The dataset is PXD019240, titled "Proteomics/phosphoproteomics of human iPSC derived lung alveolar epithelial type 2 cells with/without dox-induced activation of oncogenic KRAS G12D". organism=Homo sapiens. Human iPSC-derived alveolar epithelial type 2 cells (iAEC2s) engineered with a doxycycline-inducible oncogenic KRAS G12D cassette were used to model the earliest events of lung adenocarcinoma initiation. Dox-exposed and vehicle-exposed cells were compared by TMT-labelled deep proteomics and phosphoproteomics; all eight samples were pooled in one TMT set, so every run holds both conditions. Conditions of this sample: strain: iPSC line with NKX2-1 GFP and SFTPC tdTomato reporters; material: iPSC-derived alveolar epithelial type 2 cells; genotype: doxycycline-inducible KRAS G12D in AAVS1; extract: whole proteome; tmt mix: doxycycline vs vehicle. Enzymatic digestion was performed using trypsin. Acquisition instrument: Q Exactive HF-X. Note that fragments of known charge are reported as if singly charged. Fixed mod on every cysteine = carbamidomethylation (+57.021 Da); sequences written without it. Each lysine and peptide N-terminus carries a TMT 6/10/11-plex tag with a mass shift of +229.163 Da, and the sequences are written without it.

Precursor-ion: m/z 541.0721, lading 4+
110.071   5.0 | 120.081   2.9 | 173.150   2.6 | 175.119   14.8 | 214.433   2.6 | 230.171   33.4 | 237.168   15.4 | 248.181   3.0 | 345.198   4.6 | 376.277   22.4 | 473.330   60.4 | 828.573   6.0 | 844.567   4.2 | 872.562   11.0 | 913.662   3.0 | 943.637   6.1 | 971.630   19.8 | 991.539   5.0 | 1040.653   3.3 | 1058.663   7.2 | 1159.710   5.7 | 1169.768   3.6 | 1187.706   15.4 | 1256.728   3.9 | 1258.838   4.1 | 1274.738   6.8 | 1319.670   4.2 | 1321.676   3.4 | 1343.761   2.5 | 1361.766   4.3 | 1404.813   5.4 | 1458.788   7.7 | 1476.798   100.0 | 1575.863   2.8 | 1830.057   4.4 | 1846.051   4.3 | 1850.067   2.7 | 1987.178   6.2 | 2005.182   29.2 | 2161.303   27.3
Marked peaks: 376.277 [y1], 473.330 [y2], 237.168 [y2²⁺], 345.198 [b1], 872.562 [b4], 971.630 [b5], 1058.663 [b6], 1187.706 [b7], 1274.738 [b8], 1361.766 [b9], 1476.798 [b10], 1575.863 [b11], 1040.653 [b6-H2O], 1256.728 [b8-H2O], 1343.761 [b9-H2O], 1458.788 [b10-H2O], 844.567 [a4], 943.637 [a5], 1159.710 [a7], 230.171 [intact tag]
Interpretation: DGKLVSESSDVLPK (high, 99%)
PTMs: only the fixed ones
Chemical formula: C87[13C]12H168N19[15N]3O30
Calculated monoisotopic mass: 2160.2610 Da
Precursor error: -0.8 ppm
Bonds covered: 11 of 13
Taxon: Homo sapiens
Precursor neutral mass: 2160.259 Da
Order not fixed by the main ion series: G2-L4